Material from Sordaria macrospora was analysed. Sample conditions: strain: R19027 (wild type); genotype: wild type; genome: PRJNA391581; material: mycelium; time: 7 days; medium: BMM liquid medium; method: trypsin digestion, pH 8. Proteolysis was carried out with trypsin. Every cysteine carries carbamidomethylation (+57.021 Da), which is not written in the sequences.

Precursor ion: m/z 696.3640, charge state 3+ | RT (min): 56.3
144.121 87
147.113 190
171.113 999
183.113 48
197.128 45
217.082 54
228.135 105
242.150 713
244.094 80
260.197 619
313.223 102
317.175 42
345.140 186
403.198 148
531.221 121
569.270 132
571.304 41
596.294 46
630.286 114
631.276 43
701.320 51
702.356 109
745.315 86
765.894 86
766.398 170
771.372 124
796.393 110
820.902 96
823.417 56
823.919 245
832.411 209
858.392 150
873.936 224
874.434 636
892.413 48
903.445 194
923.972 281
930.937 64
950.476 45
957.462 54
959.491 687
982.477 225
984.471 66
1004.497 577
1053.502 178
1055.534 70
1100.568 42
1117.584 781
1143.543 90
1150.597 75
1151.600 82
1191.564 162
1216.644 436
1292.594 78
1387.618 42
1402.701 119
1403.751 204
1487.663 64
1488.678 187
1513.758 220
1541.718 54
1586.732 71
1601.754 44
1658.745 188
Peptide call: AVAVTDQWVITAGRDEDLK
Estimated probability: 0.99
Mods: none | Formula: C91H147N25O31 | Theoretical neutral mass: 2086.0695 Da | Mass error: +0.3 ppm | Share of listed intensity explained: 50% | Order not fixed by the main ion series: A1-V2, Q7-W8, G13-D17
Peak identities:
171.113  b2
1117.584  y10
242.150  b3
260.197  y2
1004.497  y9
1216.644  y11
873.936  y15++
1513.758  y13-NH3
832.411  y7
903.445  y8
147.113  y1
345.140  internal TDQ
531.221  internal TDQW
765.894  y13++
244.094  internal DQ
823.417  y14++
217.082  internal TD
950.476  y17-NH3++
1100.568  y10-NH3